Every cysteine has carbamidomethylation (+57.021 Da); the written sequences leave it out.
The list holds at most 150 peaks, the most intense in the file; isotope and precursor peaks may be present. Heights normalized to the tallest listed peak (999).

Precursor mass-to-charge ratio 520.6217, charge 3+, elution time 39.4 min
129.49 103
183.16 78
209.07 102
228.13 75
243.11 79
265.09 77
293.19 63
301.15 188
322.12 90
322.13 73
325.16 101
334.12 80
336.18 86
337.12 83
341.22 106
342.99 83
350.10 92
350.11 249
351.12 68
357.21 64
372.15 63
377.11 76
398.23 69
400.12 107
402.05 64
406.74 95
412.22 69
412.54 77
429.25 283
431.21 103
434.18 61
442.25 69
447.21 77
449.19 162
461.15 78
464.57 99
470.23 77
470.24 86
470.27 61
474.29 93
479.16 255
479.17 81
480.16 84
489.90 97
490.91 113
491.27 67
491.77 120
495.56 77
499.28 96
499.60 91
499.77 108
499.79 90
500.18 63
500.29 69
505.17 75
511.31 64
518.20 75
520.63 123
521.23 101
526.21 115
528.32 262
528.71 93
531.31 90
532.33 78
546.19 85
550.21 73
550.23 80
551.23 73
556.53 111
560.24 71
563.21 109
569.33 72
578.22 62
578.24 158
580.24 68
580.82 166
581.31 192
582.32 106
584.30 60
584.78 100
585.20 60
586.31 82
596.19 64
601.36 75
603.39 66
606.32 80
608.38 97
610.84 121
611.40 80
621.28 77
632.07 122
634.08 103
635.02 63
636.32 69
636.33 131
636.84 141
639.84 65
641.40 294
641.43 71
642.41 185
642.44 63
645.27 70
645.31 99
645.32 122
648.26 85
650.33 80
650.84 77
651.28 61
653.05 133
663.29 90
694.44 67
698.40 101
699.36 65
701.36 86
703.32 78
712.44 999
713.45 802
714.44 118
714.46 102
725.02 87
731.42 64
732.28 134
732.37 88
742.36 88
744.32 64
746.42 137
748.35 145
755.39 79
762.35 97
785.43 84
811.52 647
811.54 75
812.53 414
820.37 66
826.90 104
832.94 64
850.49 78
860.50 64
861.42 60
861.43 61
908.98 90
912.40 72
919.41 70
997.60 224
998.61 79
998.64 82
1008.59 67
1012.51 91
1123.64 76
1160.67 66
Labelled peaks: y3 +PGK (301.15) | y4 +K (429.25) | y5 +V (528.32) | y6 +I (641.40) | y7 +A (712.44) | y8 +V (811.52) | y8^2 (406.74) | y9 +W (997.60) | y9^2 (499.77) | y10 +Y (1160.67) | y10^2 (581.31) | y11^2 +E (645.32) | b4 (400.12) | b5 +Y (563.21) | b8 +WVA (919.41) | y4-NH3 (412.22) | y5-NH3 (511.31) | b5-NH3 (546.19) | b6-NH3 (732.28) | a3 (243.11) | y9 isotope (998.61)
ID: GNVEYWVAIVKPGK
Match confidence: 0.99
Calculated monoisotopic mass: 1558.8508 Da
Precursor mass error: -4.8 ppm

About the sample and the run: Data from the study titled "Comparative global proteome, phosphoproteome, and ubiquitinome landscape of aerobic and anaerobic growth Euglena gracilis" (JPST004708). Origin (species): Euglena gracilis. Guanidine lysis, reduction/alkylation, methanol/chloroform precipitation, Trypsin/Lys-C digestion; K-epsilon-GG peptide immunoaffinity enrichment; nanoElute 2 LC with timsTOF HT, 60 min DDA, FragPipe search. Proteins were digested with trypsin. Fragment tolerance: 0.5 m/z.